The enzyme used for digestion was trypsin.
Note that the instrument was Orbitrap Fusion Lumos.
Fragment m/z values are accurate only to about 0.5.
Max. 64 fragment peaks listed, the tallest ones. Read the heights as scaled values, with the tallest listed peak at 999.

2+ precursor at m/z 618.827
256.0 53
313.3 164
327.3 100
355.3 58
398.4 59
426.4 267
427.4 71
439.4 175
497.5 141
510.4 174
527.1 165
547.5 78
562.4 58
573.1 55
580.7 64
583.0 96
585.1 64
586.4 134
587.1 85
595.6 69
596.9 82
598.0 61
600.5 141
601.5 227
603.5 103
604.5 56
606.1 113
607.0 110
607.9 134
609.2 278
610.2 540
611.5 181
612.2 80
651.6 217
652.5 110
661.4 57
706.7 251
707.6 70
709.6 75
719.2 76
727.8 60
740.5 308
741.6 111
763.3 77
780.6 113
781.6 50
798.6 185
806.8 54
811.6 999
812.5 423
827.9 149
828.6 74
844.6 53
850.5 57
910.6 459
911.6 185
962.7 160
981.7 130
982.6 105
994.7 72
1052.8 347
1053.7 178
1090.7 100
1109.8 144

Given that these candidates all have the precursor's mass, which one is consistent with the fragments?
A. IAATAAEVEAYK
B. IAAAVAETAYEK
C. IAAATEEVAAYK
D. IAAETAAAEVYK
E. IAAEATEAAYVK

The peptide is IAAAVAETAYEK (B). Count the b and y ions that match: 9 for A, 17 for B, 8 for C, 9 for D and 9 for E.

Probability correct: 0.99
Peak assignments: 327.3 is b(4), 398.4 is a(5), 426.4 is b(5), 427.4 is b(5) iso1, 439.4 is y(3), 497.5 is b(6), 510.4 is y(4), 527.1 is y(10)²⁺, 562.4 is y(11)²⁺, 610.2 is prec-H2O²⁺, 611.5 is y(5), 709.6 is b(8)-H2O, 740.5 is y(6), 741.6 is y(6) iso1, 780.6 is b(9)-H2O, 798.6 is b(9), 811.6 is y(7), 812.5 is y(7) iso1, 910.6 is y(8), 911.6 is y(8) iso1, 981.7 is y(9), 1052.8 is y(10), 1053.7 is y(10) iso1, 1090.7 is b(11)